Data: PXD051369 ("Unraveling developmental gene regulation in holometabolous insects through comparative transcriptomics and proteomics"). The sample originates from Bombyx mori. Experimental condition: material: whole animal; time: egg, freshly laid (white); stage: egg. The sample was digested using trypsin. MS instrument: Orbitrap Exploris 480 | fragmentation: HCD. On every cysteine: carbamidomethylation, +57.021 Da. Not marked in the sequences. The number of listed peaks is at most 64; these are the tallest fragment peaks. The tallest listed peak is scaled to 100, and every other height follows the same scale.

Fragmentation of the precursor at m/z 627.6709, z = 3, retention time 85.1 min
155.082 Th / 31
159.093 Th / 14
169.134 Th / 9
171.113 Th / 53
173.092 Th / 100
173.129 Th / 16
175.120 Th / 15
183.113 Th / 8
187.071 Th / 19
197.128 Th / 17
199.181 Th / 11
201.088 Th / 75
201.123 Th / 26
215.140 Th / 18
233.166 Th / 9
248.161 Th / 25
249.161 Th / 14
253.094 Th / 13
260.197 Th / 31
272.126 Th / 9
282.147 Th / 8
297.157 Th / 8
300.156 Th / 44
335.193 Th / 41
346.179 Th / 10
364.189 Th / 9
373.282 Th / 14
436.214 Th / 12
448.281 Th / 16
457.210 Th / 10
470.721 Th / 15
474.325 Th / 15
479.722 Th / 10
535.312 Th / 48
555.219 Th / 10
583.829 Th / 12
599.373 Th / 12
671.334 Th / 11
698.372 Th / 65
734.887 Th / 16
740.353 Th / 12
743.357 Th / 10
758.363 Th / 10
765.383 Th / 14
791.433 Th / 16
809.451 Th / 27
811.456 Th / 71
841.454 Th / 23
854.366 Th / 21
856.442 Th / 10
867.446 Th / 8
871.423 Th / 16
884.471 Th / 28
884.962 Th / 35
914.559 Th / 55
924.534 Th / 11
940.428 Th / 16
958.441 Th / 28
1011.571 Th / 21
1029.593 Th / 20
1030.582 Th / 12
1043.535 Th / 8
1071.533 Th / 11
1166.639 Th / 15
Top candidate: LGELNSTHDPETLTLLK, probability 0.99
Chemical formula: C82H137N21O29 | Calculated monoisotopic mass: 1879.9891 Da | Matched intensity: 25% | Taxon: Bombyx mori | Neutral mass: 1879.991 Da
What each peak is: b2 = 171.113, y2 = 260.197, b3-H2O = 282.147, b3 = 300.156, y3 = 373.282, y4 = 474.325, y10++ = 583.829, y13++ = 734.887, y14++ = 791.433, y16++ = 884.471, y8 = 914.559, y9-H2O = 1011.571, y9 = 1029.593, y10 = 1166.639
Probable second peptide in the scan: AEAM[Oxidation]RPAQSILYSLSTK (3+, m/z 627.99): b2 = 201.088, y2 = 248.161, b3 = 272.126, y3 = 335.193, y4 = 448.281, y5 = 535.312, y6 = 698.372, b7 = 743.357, y7 = 811.456, b9 = 958.441, b10 = 1071.533